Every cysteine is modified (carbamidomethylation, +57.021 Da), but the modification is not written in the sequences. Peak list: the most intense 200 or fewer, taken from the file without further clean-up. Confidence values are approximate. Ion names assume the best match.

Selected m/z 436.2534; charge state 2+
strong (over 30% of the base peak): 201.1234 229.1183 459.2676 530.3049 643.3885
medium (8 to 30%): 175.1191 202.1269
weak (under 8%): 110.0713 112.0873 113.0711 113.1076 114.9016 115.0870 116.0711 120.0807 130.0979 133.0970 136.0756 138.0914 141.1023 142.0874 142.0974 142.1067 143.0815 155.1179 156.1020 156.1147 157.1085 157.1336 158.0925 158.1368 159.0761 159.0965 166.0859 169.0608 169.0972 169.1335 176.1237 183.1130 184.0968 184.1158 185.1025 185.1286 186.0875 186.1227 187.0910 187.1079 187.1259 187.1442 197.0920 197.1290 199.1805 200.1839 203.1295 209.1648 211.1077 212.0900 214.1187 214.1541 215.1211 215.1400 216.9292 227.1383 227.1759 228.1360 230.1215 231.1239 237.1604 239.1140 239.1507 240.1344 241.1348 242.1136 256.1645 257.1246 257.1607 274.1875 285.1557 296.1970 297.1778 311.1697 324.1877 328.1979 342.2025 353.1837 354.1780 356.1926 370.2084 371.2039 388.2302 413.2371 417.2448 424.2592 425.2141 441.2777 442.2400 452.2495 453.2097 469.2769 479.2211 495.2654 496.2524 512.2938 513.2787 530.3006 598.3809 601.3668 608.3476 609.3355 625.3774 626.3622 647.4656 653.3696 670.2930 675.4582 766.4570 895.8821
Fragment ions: imm R-NH3 112.09; int. AA-CO 115.09; int. AA 143.08; y1-H2O 157.11; int. LA-CO 157.13; y1-NH3 158.09; int. LA-CO 13C 158.14; y1-NH3 13C 159.10; y1 175.12; y1 13C 176.12; int. LA 185.13; int. AN 186.09; int. NV-CO 186.12; int. AN 13C 187.09; int. NV-CO 13C 187.13; int. LL-CO 199.18; int. LL-CO 13C 200.18; a2 201.12; a2 13C 202.13; a2 13C2 203.13; b2-H2O 211.11; int. NV 214.12; int. NV 13C 215.12; int. LL 227.18; b2 229.12; b2 13C 230.12; b2 13C2 231.12; int. LAA 256.16; int. AAN 257.12; y2-NH3 257.16; y2 274.19; int. ANV 285.16; b3 342.20; int. AANV 356.19; int. LAAN 370.21; y3-NH3 371.20; y3 388.23; b4 413.24; y4-NH3 442.24; y4 459.27; y5-NH3 513.28; y5 530.30; y6-NH3 626.36; y6 643.39
Rank 1: DLLAANVR
Est. probability: 99%
Molecular formula: C37H66N12O12
Calculated monoisotopic mass: 870.4923 Da
Intensity explained: 90%
Measured neutral mass: 870.492 Da
Order taken from the database: D1-L2

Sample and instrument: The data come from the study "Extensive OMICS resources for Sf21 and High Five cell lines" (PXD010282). Species in the dataset: Spodoptera frugiperda and Trichoplusia ni. Sample conditions: strain: Sf21; material: cells; extract: tryptic peptides, high pH reversed-phase prefractionated; method: MaxQuant Andromeda peak list, HCD FTMS. Proteins were cut into peptides with trypsin. These are deconvoluted peaks, so an ion of higher charge, the precursor included, can appear at its 1+ m/z.